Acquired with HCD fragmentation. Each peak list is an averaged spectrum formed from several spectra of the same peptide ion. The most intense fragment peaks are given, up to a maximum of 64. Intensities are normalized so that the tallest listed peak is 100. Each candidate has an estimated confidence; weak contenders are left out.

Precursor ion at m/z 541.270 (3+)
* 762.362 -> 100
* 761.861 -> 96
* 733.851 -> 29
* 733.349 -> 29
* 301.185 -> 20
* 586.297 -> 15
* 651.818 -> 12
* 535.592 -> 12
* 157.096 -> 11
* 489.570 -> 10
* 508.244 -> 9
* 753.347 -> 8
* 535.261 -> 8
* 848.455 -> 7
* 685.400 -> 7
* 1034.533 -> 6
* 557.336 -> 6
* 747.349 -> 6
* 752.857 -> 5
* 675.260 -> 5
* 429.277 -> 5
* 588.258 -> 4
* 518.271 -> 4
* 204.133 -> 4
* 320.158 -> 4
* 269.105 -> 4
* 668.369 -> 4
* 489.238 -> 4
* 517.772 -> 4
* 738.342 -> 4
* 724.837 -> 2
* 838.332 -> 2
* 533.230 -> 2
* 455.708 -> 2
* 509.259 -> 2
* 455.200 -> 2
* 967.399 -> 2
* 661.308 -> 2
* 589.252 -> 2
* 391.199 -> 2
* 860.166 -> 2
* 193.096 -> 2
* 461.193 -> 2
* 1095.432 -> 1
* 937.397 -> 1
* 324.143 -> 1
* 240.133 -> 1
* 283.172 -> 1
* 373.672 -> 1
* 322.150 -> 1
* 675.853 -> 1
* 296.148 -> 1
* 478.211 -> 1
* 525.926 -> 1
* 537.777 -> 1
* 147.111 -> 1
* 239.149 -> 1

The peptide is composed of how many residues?
Its length is 13 residues.

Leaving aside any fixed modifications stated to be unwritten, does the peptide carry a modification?
None to report.

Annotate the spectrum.
147.111 → y1+
204.133 → y2+
301.185 → y3+
429.277 → y4+
557.336 → y5+
685.400 → y6+
848.455 → y7+
1034.533 → y8+
517.772 → y8++
586.297 → y9++
651.818 → y10++
733.349 → y11++
489.238 → y11+++
761.861 → y12++
508.244 → y12+++
157.096 → b2+
320.158 → b3+
588.258 → b5+
937.397 → b7+
533.230 → b8++
661.308 → b10++
738.342 → b12++
283.172 → y3-H2O+
668.369 → y6-NH3+
509.259 → y8-NH3++
724.837 → y11-NH3++
753.347 → y12-NH3++
535.261 → parent-H2O+++
535.592 → parent-NH3+++
269.105 → int. MH
296.148 → int. HW-CO
324.143 → int. HW
478.211 → int. WYQ
518.271 → y8++ isotope
589.252 → b5+ isotope
733.851 → y11++ isotope
762.362 → y12++ isotope

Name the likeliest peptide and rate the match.
VGYMHWYQQKPGK (very strong)